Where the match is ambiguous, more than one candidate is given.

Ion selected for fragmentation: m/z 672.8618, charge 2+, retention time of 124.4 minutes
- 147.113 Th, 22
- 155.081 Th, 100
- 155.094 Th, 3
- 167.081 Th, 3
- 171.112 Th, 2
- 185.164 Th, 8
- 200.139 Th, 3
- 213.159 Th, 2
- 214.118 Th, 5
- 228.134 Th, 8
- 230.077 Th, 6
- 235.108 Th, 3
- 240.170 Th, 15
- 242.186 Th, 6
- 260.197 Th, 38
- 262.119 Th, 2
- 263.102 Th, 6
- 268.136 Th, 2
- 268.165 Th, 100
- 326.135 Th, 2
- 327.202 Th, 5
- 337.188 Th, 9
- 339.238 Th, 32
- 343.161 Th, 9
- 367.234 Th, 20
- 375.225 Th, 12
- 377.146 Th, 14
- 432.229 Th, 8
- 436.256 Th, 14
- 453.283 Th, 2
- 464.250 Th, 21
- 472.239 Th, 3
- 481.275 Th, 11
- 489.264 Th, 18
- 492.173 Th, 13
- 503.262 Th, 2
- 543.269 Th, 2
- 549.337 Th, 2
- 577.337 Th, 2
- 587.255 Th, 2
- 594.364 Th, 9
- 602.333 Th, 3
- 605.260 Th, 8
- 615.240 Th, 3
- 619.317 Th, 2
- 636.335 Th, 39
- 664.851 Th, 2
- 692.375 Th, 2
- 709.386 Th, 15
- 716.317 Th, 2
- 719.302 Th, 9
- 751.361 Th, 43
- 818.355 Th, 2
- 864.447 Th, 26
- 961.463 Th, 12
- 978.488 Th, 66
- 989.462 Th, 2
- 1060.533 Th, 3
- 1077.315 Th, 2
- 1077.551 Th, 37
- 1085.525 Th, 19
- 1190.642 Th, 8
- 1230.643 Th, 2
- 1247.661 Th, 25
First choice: PGLVNLDFNDIK
Match confidence: 99%
Modified residues: none; Calculated monoisotopic mass: 1343.7085 Da; Share of listed intensity explained: 90%; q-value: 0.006; Observed mass: 1343.709 Da; Order not shown by the fragments: none
Assignments: 147.113 y1, 155.081 b2, 171.112 internal GL, 185.164 internal LV-CO, 200.139 internal NL-CO, 213.159 internal LV, 214.118 internal VN, 228.134 internal NL, 230.077 internal ND, 235.108 internal DF-CO, 240.170 a3, 242.186 y2-H2O, 260.197 y2, 262.119 internal FN, 263.102 internal DF, 268.165 b3, 327.202 internal LVN, 339.238 a4, 343.161 internal NLD, 367.234 b4, 375.225 y3, 377.146 internal DFN, 453.283 a5, 464.250 b5-NH3, 472.239 y4-NH3, 481.275 b5, 489.264 y4, 492.173 internal DFND, 577.337 b6-NH3, 594.364 b6, 636.335 y5, 709.386 b7, 751.361 y6, 864.447 y7, 961.463 y8-NH3, 978.488 y8, 1060.533 y9-NH3, 1077.551 y9, 1085.525 b10, 1190.642 y10, 1230.643 y11-NH3, 1247.661 y11

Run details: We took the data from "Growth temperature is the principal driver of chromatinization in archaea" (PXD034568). Sample details: organism: Methanomassiliicoccus luminyensis; strain: DSM 25720; material: cells; extract: whole cell extract; time: 10 days growth. Cleaved with trypsin. Data were collected with HCD fragmentation on Q Exactive.